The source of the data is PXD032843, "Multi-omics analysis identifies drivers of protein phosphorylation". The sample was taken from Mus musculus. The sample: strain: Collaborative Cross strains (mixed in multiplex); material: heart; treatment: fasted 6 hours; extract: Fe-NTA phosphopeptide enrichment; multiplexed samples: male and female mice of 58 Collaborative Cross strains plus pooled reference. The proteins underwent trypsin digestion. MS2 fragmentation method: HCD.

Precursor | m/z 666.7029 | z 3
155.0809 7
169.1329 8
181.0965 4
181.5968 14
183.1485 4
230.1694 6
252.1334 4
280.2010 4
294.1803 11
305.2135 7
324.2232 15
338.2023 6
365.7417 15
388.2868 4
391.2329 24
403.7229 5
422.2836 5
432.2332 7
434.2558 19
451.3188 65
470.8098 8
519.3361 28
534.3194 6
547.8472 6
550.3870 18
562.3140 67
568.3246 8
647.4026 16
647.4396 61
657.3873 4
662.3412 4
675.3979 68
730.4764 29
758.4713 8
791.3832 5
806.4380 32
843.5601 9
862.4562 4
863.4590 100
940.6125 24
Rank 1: [+304.2071]-EQIMGPPIT[+79.9663]PVK[+304.2071] (very strong)
Modified residues: a TMTpro tag on the N-terminus, phosphorylation on T9 and a TMTpro tag on K12; Calculated mass: 1997.0918 Da; Mass error: -2.5 ppm; Share of listed intensity explained: 84%; Cleavages seen: 8 of 11; Species: Mus musculus; Measured neutral mass: 1997.087 Da; Stretches of unproven order: P6-T9
Ions assigned:
155.0809 7 int GP
169.1329 8 ?
181.0965 4 ?
181.5968 14 ?
183.1485 4 ?
230.1694 6 ?
252.1334 4 int GPP
280.2010 4 ?
294.1803 11 ?
305.2135 7 cleaved tag
324.2232 15 y3++
338.2023 6 ?
365.7417 15 y4-H3PO4++
388.2868 4 ?
391.2329 24 ?
403.7229 5 ?
422.2836 5 y5-H3PO4++
432.2332 7 ?
434.2558 19 b1
451.3188 65 y1
470.8098 8 y6-H3PO4++
519.3361 28 y7-H3PO4++
534.3194 6 a2
547.8472 6 y8-H3PO4++
550.3870 18 y2
562.3140 67 b2
568.3246 8 y7++
647.4026 16 a3
647.4396 61 y3
657.3873 4 b3-H2O
662.3412 4 ?
675.3979 68 b3
730.4764 29 y4-H3PO4
758.4713 8 ?
791.3832 5 ?
806.4380 32 b4
843.5601 9 y5-H3PO4
862.4562 4 ?
863.4590 100 b5
940.6125 24 y6-H3PO4